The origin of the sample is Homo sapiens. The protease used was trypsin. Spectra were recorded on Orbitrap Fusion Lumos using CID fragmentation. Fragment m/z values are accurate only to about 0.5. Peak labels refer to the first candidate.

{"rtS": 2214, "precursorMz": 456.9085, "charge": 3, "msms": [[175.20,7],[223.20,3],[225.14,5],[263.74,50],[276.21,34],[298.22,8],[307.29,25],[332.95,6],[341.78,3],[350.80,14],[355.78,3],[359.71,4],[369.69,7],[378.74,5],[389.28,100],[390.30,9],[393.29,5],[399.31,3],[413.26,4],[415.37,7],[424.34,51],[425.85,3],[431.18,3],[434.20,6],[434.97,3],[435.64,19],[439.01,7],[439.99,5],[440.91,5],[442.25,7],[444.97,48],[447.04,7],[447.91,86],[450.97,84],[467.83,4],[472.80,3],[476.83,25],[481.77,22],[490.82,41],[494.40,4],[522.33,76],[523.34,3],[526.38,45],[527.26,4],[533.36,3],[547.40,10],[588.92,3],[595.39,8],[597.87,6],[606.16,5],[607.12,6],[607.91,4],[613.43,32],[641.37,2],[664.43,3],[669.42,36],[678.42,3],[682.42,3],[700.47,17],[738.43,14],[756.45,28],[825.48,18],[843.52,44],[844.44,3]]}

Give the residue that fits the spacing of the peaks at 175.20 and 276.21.
The distance between the peaks is 101.01, which fits the residue mass of threonine (T), 101.05.

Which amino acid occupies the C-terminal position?
R, that is, arginine.

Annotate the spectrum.
- 175.20: y1
- 263.74: y4++
- 276.21: y2
- 298.22: y5-H2O++
- 307.29: y5++
- 350.80: y6++
- 378.74: b4++
- 389.28: y3
- 390.30: y3 iso1
- 393.29: b1
- 424.34: y7++
- 450.97: p-H2O+++
- 481.77: b6-H2O++
- 490.82: b6++
- 494.40: a2
- 522.33: b2
- 523.34: b2 iso1
- 526.38: y4
- 527.26: y4 iso1
- 547.40: b7++
- 595.39: y5-H2O
- 597.87: b8++
- 613.43: y5
- 641.37: a3
- 669.42: b3
- 682.42: y6-H2O
- 700.47: y6
- 738.43: b4-H2O
- 756.45: b4
- 825.48: b5-H2O
- 843.52: b5
- 844.44: b5 iso1

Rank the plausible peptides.
1) [+229.1629]-YEFSSHITR	secure

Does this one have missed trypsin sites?
No missed cleavages.

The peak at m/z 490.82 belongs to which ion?
At m/z 490.82: b6++, corresponding to the first 6 residues (YEFSSH), charge 2+.

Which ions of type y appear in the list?
y1, y2, y3, y4, y5, y6 and y7.

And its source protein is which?
DNA-binding protein Ikaros (IKZF1, Q13422), residues 503 to 511.